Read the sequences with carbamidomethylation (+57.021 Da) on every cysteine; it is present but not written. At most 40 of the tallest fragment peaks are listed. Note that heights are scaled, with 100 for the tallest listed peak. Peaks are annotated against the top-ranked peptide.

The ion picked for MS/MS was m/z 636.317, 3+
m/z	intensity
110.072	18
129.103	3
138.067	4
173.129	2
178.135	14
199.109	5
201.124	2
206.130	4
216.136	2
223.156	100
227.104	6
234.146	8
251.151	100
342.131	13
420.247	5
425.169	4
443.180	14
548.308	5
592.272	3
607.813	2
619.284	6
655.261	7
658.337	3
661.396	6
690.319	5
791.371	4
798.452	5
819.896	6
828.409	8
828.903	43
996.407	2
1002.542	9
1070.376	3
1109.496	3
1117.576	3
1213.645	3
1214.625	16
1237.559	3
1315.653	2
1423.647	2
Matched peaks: 234.146 = y2 | 420.247 = y4 | 548.308 = y5 | 661.396 = y6 | 798.452 = y7 | 1002.542 = y9 | 1117.576 = y10 | 1214.625 = y11 | 607.813 = y11²⁺ | 658.337 = y12²⁺ | 828.903 = y15²⁺ | 251.151 = b2 | 592.272 = b5 | 1109.496 = b10 | 129.103 = y1-H2O | 216.136 = y2-H2O | 819.896 = y15-H2O²⁺ | 223.156 = a2 | 199.109 = internal TP | 227.104 = internal PE | 342.131 = internal PED | 443.180 = internal PEDT | 655.261 = internal PEDTPN[Deamidated] | 110.072 = imm H
Candidate: HIPEDTPN[Deamidated]GFHLQSVSK
Match confidence: 0.99
Could also be: none found
Formula: C84H127N23O28
Intensity explained: 85%
Cleavages seen: 10 of 16
Protein match: Protein Aster-B (GRAMD1B, Q3KR37)
Location: 606-622
Species: Homo sapiens
Observed mass: 1905.929 Da
Order taken from the database: H1-I2, P3-D5, G9-F10, S14-V15, S16-K17

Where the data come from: The material is from Homo sapiens. Digestion: trypsin. Fragmented by HCD.